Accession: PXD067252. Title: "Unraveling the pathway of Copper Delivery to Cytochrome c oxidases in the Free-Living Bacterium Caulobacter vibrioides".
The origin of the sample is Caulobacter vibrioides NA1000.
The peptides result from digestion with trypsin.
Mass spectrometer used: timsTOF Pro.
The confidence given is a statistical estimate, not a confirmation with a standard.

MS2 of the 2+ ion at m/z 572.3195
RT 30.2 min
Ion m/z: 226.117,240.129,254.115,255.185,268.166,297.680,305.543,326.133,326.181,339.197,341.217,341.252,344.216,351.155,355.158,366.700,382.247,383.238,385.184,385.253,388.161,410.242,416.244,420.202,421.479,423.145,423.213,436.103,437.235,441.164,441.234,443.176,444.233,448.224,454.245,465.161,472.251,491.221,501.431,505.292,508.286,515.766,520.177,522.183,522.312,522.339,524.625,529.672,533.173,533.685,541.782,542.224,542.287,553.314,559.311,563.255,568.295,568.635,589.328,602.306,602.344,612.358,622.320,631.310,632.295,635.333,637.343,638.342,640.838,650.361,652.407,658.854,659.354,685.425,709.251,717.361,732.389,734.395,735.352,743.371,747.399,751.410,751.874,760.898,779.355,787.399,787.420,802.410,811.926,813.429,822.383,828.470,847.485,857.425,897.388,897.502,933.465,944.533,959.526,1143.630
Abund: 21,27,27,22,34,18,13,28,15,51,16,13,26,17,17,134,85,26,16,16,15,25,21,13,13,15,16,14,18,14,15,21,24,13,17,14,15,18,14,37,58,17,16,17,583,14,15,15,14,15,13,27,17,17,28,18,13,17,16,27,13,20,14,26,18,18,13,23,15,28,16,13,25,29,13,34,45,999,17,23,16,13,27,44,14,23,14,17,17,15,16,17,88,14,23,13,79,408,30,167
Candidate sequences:
  AGAPLPDPLHR: almost certain
Chemical formula: C51H82N16O14
Theoretical neutral mass: 1142.6196 Da
Error: +4.2 ppm
Bonds covered: 6 of 10
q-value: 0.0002
Source protein: Peptide methionine sulfoxide reductase MsrB (msrB, B8GY23)
Location: 144-154
Protein's organism: Caulobacter vibrioides
Order not fixed by the main ion series: A1-G2, P8-R11
Marked peaks: y6 = 734.395, y4 = 522.312, y8 = 944.533, p = 1143.630, y7 = 847.485, a5 = 382.247, y9++ = 508.286, y4-NH3 = 505.292, y6-NH3 = 717.361, b5 = 410.242, int(GAP) = 226.117, b7 = 622.320, y5 = 637.343